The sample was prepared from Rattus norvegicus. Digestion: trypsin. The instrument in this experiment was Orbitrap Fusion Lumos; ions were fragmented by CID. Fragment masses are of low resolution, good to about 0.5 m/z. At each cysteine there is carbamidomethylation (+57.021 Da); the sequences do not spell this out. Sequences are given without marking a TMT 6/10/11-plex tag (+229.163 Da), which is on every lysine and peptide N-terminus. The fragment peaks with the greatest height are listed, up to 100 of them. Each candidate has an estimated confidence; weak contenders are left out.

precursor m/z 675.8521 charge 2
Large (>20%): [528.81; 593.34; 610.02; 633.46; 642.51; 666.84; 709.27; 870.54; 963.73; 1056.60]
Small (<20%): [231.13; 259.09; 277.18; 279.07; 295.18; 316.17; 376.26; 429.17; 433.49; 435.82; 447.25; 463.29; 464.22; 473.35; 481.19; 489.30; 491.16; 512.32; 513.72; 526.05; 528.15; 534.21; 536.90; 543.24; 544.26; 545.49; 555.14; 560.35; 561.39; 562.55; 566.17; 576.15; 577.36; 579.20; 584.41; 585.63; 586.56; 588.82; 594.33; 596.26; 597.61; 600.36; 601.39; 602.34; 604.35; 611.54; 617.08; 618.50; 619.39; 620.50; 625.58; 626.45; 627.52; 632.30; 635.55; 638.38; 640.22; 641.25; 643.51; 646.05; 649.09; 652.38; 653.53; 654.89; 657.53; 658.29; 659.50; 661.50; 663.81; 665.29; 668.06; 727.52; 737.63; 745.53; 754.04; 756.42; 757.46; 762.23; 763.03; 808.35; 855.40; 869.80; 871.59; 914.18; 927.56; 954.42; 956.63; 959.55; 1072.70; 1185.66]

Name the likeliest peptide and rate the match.
EALVDLGEEF
Probability: 0.99

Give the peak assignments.
870.54 b6
642.51 b4
666.84 precursor-H2O 2+
1056.60 b8
709.27 y6
757.46 b5
927.56 b7
277.18 y2-H2O
481.19 y4
594.33 y5
1185.66 b9
543.24 b3
295.18 y2
464.22 y4-NH3
643.51 b4 M+1
808.35 y7
463.29 y4-H2O
871.59 b6 M+1

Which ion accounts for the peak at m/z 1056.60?
What appears at m/z 1056.60 is b8, namely the first 8 residues (EALVDLGE), charge 1+.

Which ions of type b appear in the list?
b3, b4, b5, b6, b7, b8 and b9.